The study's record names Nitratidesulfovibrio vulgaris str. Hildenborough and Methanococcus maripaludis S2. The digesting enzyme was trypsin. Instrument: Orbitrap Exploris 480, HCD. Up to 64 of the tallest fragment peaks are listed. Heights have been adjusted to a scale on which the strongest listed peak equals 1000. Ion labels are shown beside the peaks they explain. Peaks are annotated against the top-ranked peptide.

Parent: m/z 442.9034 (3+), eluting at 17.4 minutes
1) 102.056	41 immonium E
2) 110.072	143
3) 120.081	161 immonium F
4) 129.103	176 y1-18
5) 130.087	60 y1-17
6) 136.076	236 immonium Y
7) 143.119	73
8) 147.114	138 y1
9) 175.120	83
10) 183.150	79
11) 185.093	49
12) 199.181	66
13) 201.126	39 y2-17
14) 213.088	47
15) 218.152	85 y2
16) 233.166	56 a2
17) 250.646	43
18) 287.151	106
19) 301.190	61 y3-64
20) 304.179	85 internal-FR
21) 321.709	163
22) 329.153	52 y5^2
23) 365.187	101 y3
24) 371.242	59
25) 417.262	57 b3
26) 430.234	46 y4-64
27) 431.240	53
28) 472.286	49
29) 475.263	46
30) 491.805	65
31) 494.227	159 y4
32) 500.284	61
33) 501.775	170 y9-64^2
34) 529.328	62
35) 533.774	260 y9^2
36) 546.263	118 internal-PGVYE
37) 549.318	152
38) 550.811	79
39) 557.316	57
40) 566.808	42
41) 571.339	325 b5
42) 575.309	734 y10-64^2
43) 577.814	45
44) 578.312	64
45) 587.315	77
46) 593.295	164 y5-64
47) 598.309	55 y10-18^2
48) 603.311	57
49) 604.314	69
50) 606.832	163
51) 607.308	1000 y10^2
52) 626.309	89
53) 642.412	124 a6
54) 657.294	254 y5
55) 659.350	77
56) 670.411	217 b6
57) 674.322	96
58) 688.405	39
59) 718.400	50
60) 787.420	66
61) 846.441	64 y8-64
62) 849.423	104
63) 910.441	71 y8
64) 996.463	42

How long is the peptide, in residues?
A total of 11 residues.

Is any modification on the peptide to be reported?
Modified: yes (oxidation on M9).

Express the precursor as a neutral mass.
It comes to 1325.688 Da, via (m/z − 1.00728) × 3.

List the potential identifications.
1. LFRPGVYEM(ox)AK - 0.99